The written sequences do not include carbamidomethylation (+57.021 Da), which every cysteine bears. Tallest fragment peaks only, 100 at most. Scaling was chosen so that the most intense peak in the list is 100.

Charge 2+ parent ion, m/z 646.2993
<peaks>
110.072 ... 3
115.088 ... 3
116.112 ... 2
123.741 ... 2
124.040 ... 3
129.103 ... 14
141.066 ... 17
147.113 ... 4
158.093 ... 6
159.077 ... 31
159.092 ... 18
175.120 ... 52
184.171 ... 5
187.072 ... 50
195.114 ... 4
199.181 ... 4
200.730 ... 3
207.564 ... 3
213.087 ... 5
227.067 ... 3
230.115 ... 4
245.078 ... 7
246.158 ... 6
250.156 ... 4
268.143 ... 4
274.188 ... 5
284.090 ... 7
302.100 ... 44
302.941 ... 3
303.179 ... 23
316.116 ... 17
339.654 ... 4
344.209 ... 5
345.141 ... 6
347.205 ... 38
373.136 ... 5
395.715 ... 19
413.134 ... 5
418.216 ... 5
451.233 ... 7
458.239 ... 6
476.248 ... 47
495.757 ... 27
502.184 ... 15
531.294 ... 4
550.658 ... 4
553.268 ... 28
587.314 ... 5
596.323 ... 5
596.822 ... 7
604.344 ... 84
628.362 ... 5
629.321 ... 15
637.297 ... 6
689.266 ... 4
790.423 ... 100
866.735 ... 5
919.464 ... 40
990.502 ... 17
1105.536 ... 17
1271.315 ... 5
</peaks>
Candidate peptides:
  GEDAEWKETAR 0.99
PTMs: none; Chemical formula: C54H82N16O21; Monoisotopic mass: 1290.5840 Da; Share of listed intensity explained: 79%; Bonds covered: 9 of 10; From protein: Electroneutral sodium bicarbonate exchanger 1 (SLC4A8, Q2Y0W8); Position in protein: 128-138; Neutral mass: 1290.584 Da; Residues the ladder does not order: G1-E2
Peak assignments:
- y1 +R, 175.120
- y2 +A, 246.158
- y3 +T, 347.205
- y4 +E, 476.248
- y5 +K, 604.344
- y6 +W, 790.423
- y6(2+), 395.715
- y7 +E, 919.464
- y8 +A, 990.502
- y8(2+), 495.757
- y9 +D, 1105.536
- y9(2+), 553.268
- b2 +GE, 187.072
- b3 +D, 302.100
- b4 +A, 373.136
- b5 +E, 502.184
- y1-NH3, 158.093
- y4-H2O, 458.239
- y5-NH3, 587.314
- y7-H2O(2+), 451.233
- b3-H2O, 284.090
- a2, 159.077
- a4, 345.141
- prec-H2O(2+), 637.297
- internal ED-H2O, 227.067
- internal ED, 245.078
- internal EDA, 316.116
- imm W, 159.092

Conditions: Sample species: Homo sapiens. Fragment ions were generated by HCD.